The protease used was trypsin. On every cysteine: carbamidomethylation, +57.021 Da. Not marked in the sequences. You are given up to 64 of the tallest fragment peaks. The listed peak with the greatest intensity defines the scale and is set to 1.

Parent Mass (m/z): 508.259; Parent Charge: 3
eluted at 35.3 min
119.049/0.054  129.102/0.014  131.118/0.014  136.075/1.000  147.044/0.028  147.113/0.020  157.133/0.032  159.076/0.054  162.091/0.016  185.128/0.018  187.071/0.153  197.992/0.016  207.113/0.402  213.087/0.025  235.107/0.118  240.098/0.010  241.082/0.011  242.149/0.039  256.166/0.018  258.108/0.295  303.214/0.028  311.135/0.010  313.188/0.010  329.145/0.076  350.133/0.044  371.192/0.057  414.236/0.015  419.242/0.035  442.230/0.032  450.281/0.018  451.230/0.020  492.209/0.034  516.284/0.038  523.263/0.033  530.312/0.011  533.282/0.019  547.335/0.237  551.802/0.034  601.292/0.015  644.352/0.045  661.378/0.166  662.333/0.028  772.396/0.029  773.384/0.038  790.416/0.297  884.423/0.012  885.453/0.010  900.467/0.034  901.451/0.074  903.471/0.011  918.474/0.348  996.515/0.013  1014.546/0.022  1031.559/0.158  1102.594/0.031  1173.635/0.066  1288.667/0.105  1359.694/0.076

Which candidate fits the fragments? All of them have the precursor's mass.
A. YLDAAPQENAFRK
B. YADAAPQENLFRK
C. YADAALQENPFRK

Choice C, YADAALQENPFRK.

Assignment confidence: near certain
Peak identities: 136.08: imm. Y, 207.11: a_2, 918.47: y_7, 790.42: y_6, 258.11: internal-QE, 547.34: y_4, 661.38: y_5, 1031.56: y_8, 187.07: internal-AD, 235.11: b_2, 1288.67: y_11, 329.15: internal-ADAA, 1359.69: y_12, 901.45: y_7-NH3, 1173.64: y_10, 371.19: internal-LQE, 159.08: internal-AD-CO, 644.35: y_5-NH3, 350.13: b_3, 242.15: internal-LQ, 773.38: y_6-NH3, 516.28: y_8++, 551.80: y_9++, 492.21: b_5, 900.47: y_7-H2O, 157.13: internal-AL-CO, 442.23: internal-ALQE, 1102.59: y_9, 303.21: y_2, 1014.55: y_8-NH3, 147.11: y_1, 451.23: y_7-NH3++, 450.28: y_3, 185.13: internal-AL, 256.17: internal-AAL, 129.10: y_1-H2O, 530.31: y_4-NH3, 313.19: internal-ALQ, 240.10: internal-QE-H2O